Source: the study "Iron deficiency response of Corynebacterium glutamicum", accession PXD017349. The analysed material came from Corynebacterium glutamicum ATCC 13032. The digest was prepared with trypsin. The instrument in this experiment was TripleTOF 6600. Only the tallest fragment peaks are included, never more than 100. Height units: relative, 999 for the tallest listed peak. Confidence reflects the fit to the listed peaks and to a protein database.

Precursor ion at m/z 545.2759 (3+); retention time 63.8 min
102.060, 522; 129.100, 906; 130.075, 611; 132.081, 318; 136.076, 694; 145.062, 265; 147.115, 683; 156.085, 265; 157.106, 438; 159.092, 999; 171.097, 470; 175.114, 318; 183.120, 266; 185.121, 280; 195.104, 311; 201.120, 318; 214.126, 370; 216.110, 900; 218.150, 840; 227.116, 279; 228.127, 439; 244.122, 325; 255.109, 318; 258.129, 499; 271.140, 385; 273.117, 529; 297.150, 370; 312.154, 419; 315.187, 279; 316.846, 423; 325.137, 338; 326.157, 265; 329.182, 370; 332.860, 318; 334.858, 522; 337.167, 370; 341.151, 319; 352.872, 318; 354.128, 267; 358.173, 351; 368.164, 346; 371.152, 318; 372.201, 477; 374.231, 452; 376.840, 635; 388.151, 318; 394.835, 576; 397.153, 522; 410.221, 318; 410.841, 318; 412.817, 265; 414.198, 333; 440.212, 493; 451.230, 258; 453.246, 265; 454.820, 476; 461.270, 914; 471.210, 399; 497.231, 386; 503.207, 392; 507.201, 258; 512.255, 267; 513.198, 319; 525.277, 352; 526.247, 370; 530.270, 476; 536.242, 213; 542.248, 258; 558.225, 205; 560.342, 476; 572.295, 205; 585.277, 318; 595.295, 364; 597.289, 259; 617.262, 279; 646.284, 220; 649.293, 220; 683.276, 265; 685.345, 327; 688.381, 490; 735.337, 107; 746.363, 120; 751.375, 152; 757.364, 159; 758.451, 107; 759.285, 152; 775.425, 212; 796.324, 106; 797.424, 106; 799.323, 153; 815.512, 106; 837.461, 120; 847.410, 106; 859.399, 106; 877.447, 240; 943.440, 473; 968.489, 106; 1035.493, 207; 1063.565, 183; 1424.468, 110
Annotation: 147.115 y1+; 218.150 y2+; 461.270 y5+; 560.342 y6+; 775.425 y9+; 617.262 b6+; 859.399 b8+; 201.120 y2-NH3+; 159.092 immonium W
Potential peptides:
- WSNAASELSGAVSGVAK: strong
Modifications: none
Calculated mass: 1632.8107 Da
Mass error: -3.0 ppm
From protein: Uncharacterized protein (Cgl0377, Q8NTD0)
Residues: 13-29
Order taken from the database: W1-S6, E7-L8, S9-A11, S13-V15